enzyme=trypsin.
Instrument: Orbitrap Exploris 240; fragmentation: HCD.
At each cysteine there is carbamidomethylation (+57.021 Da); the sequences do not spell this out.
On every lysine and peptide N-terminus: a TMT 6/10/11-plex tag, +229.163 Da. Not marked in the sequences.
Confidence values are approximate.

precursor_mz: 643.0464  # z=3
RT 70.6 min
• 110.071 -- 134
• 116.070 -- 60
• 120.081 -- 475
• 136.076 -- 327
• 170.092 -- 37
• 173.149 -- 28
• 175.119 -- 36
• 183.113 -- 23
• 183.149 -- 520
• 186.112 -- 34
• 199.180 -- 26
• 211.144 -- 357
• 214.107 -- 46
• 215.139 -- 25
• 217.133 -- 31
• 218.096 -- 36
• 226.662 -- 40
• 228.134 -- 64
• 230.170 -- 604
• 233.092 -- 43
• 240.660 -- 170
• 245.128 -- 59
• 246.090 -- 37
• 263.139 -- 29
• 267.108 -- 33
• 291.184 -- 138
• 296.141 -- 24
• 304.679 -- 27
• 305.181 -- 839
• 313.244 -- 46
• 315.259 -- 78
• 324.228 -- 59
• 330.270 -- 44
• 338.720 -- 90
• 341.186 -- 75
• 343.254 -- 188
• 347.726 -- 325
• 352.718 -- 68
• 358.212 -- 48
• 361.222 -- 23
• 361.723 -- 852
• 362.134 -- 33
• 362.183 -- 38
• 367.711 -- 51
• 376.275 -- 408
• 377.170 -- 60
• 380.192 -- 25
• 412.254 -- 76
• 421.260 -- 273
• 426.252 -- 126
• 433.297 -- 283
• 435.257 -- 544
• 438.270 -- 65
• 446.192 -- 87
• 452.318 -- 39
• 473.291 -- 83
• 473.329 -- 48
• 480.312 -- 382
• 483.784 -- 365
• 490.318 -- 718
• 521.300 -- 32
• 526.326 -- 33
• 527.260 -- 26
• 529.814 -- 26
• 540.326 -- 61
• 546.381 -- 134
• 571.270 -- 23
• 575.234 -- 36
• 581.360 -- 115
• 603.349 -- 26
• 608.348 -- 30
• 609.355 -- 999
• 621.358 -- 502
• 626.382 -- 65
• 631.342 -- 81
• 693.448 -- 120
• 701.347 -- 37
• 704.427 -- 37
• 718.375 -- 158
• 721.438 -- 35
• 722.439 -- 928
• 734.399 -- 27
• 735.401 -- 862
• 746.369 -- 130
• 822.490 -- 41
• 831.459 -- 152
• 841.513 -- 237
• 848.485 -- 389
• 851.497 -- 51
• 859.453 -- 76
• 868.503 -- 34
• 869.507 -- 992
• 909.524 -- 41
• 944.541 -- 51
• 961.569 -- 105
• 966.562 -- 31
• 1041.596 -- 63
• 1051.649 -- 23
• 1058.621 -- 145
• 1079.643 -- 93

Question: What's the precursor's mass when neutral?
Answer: 1926.117 Da = 3 × (m/z − 1.00728).

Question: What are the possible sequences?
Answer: IHELFPLLNMNK
ID confidence: almost certain, 99%
Other candidates: none

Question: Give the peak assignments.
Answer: {"y1": 376.28, "y2": 490.32, "y3": 621.36, "y4": 735.40, "y5": 848.49, "y6": 961.57, "y7": 1058.62, "y7^2": 529.81, "y8^2": 603.35, "b1": 343.25, "b2": 480.31, "b2^2": 240.66, "b3": 609.36, "b3^2": 305.18, "b4": 722.44, "b4^2": 361.72, "b5": 869.51, "b5^2": 435.26, "b6": 966.56, "b6^2": 483.78, "b7": 1079.64, "b7^2": 540.33, "y2-17": 473.29, "y4-17": 718.38, "y5-17": 831.46, "y6-17": 944.54, "y7-17": 1041.60, "y7-17^2": 521.30, "b4-18": 704.43, "b4-18^2": 352.72, "b5-18": 851.50, "b5-18^2": 426.25, "a1": 315.26, "a2": 452.32, "a3": 581.36, "a5": 841.51, "a7": 1051.65, "int(PL-28)": 183.15, "int(PL)": 211.14, "int(FP-28)": 217.13, "int(NM-28)": 218.10, "int(LN)": 228.13, "int(FP)": 245.13, "int(NM)": 246.09, "int(HE)": 267.11, "int(PLL)": 324.23, "int(LFP)": 358.21, "int(HEL-18)": 362.18, "int(HEL)": 380.19, "int(PLLN)": 438.27, "int(HELF)": 527.26, "immonium H": 110.07, "immonium F": 120.08, "cleaved tag": 230.17}

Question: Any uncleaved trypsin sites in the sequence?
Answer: It has none.

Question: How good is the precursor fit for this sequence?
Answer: The theoretical value, m/z 643.0462, yields a relative error of +0.4 ppm.

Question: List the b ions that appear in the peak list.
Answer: b1, b2, b3, b4, b5, b6 and b7.